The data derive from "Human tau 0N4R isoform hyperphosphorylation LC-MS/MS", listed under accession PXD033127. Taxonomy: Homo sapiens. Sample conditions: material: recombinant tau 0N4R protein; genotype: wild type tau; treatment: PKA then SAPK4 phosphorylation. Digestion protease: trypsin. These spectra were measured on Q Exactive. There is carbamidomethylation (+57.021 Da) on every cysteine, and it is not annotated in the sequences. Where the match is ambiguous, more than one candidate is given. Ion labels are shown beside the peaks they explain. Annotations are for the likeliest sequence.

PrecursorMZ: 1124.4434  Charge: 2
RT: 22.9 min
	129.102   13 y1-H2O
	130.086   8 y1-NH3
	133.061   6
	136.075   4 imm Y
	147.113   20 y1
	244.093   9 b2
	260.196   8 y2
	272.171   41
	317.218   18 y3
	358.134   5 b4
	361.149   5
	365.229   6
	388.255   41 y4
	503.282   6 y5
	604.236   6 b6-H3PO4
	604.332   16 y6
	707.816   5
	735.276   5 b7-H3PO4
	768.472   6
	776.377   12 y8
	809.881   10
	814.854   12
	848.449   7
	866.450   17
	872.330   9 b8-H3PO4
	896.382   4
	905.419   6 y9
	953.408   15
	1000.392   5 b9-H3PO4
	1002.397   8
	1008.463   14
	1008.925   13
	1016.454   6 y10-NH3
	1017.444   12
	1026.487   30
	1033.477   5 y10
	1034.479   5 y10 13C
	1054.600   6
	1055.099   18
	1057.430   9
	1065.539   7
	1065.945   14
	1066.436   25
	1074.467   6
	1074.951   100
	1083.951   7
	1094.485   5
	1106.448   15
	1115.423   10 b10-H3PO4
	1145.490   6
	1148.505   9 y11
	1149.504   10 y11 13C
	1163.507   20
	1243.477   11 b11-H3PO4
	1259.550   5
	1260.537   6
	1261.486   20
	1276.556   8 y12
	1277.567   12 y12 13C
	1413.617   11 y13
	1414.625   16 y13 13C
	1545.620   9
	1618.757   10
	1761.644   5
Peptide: DQGGYT[Phospho]MHQDQEGDTDAGLK picked at isotope +2
Reliability: secure, 99%
Alternatives: none found
PTMs: phosphorylation on T6
Calculated mass: 2244.8631 Da
Intensity explained: 37%
Bonds covered: 14 of 19
From protein: Microtubule-associated protein tau (MAPT, P10636)
Protein positions: 25-44
Observed mass: 2246.872 Da (M+2 peak)
Order taken from the database: D1-Q2, Y5-M7, G13-D14